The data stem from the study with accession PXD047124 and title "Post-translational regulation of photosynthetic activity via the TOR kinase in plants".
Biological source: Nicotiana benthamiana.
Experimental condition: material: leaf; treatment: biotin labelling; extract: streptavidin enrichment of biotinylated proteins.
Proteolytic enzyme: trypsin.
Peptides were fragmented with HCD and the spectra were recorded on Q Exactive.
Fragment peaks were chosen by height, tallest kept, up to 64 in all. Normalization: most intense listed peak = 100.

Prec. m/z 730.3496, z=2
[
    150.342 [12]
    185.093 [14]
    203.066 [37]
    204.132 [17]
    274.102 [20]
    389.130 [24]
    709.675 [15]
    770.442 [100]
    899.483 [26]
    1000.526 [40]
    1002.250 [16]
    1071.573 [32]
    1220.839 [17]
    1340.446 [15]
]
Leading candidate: SDADATEPNLIEGK (confident, 99%)
Calculated monoisotopic mass: 1458.6838 Da; Precursor error: +0.6 ppm; Explained intensity: 77%; Order taken from the database: S1-D2, P8-E12, G13-K14
Peak assignments: 203.07 b2; 204.13 y2; 274.10 b3; 389.13 b4; 770.44 y7; 899.48 y8; 1000.53 y9; 1071.57 y10